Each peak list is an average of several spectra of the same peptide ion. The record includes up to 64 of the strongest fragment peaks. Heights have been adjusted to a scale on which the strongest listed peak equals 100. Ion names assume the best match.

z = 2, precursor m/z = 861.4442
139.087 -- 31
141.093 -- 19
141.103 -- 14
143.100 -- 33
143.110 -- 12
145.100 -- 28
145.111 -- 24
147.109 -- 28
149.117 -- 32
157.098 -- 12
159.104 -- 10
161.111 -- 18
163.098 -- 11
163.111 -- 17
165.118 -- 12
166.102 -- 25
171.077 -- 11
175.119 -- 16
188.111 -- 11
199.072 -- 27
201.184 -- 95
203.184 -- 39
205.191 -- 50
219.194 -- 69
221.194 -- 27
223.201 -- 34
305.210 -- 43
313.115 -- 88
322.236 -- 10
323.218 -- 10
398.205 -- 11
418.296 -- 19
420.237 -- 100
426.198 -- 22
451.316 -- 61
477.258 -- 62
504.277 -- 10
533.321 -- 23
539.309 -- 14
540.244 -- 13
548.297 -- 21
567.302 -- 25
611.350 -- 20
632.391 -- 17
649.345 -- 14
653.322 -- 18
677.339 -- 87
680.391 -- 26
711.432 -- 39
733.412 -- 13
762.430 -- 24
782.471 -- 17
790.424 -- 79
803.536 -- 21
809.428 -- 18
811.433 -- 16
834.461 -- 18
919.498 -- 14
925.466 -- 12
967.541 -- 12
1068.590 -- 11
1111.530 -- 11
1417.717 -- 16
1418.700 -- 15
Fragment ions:
* 305.210 = tag ion
* 420.237 = b1
* 451.316 = y1
* 539.309 = a2
* 567.302 = b2
* 611.350 = y2
* 680.391 = b3
* 811.433 = b4
* 925.466 = b5
* 1111.530 = b7
Interpretation: (itraq8)-DFLMNADC(cam)K(itraq8)
Reliability: 0.99
Could also be: none found
Molecular formula: C60[13C]14H120N18[15N]2O22S2; Calculated mass: 1720.8738 Da; From protein: Glutathione-specific gamma-glutamylcyclotransferase (chaC, P39163); Position in protein: 5-13; Order not shown by the fragments: A6-D7

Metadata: The specimen is from Escherichia coli. Fragmentation mode: HCD.